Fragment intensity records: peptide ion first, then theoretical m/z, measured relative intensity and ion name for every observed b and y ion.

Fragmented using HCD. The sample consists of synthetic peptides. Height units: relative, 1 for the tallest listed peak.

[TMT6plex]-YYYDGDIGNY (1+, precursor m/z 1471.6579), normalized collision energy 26
393.234 0.11 [b1]
466.230 0.01 [y4]
556.297 0.18 [b2]
719.360 0.17 [b3]
834.387 0.78 [b4]
891.409 0.07 [b5]
916.368 0.02 [y8]
1006.436 1.00 [b6]
1079.432 0.04 [y9]
1119.520 0.49 [b7]
1176.541 0.20 [b8]
1290.584 0.30 [b9]

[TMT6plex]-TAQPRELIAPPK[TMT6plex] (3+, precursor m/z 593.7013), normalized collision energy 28
285.694 0.50 [y3 2+]
392.237 0.25 [b5 2+]
473.328 0.25 [y2]
569.843 0.25 [b8 2+]
570.381 1.00 [y3]
605.361 1.00 [b9 2+]
641.418 0.25 [y4]

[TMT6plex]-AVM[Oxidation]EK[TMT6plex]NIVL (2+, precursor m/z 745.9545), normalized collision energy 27
301.207 0.14 [b1]
400.276 0.14 [b2]
517.309 0.05 [b5 2+]
574.331 0.14 [b6 2+]
630.873 0.67 [b7 2+]
680.407 1.00 [b8 2+]

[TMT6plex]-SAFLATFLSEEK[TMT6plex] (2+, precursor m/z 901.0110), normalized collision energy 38
317.202 0.69 [b1]
376.276 0.76 [y1]
388.239 0.95 [b2]
505.318 0.36 [y2]
535.308 1.00 [b3]
634.361 0.15 [y3]
648.392 0.58 [b4]
719.429 0.42 [b5]
721.393 0.36 [y4]
820.477 0.26 [b6]
834.477 0.19 [y5]
967.545 0.11 [b7]
981.545 0.15 [y6]
1080.629 0.09 [b8]
1082.593 0.17 [y7]
1153.630 0.16 [y8]
1167.661 0.04 [b9]
1266.714 0.07 [y9]
1296.704 0.02 [b10]
1413.783 0.04 [y10]
1425.746 0.02 [b11]
1484.820 0.02 [y11]

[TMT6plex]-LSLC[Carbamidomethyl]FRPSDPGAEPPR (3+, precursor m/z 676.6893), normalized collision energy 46
175.119 0.75 [y1]
272.172 0.18 [y2]
343.254 0.31 [b1]
369.224 1.00 [y3]
430.286 0.45 [b2]
498.267 0.03 [y4]
503.789 0.10 [b6 2+]
543.370 0.29 [b3]
569.304 0.04 [y5]
595.831 0.02 [b8 2+]
626.326 0.07 [y6]
653.345 0.49 [b9 2+]
663.333 0.03 [y12 2+]
701.871 0.01 [b10 2+]
703.401 0.25 [b4]
723.378 0.90 [y7]
730.382 0.09 [b11 2+]
765.900 0.03 [b12 2+]
850.469 0.07 [b5]
1022.490 0.05 [y10]
1305.682 0.01 [b9]

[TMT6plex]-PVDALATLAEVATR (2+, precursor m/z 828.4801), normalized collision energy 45
175.119 0.74 [y1]
276.167 0.13 [y2]
327.223 0.05 [b1]
347.204 0.16 [y3]
426.291 0.20 [b2]
446.272 0.48 [y4]
541.318 1.00 [b3]
575.315 0.05 [y5]
612.355 0.55 [b4]
646.352 0.08 [y6]
725.440 0.38 [b5]
759.436 0.07 [y7]
796.477 0.28 [b6]
860.484 0.06 [y8]
897.524 0.19 [b7]
931.521 0.08 [y9]
1010.608 0.03 [b8]
1044.605 0.04 [y10]
1081.646 0.04 [b9]
1115.642 0.28 [y11]
1210.688 0.02 [b10]
1230.669 0.03 [y12]
1329.737 0.01 [y13]

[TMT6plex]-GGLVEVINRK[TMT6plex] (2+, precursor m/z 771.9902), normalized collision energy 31
287.192 0.12 [b1]
376.276 1.00 [y1]
429.790 0.25 [y5 2+]
457.297 0.50 [b3]
556.366 0.38 [b4]
584.356 0.25 [b9 2+]
646.420 0.12 [y3]
685.408 0.75 [b5]
759.504 0.25 [y4]
784.477 0.38 [b6]
858.572 0.62 [y5]
897.561 0.12 [b7]
987.615 0.38 [y6]
1086.683 0.38 [y7]
1167.705 0.50 [b9]
1256.789 0.25 [y9]

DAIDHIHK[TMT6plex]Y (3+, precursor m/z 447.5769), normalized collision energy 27
182.081 0.49 [y1]
187.071 0.20 [b2]
300.155 0.03 [b3]
338.703 0.05 [y3 2+]
395.245 0.08 [y4 2+]
463.774 0.31 [y5 2+]
521.288 0.91 [y6 2+]
539.339 0.29 [y2]
577.830 1.00 [y7 2+]
613.348 0.09 [y8 2+]
676.398 0.56 [y3]
789.482 0.14 [y4]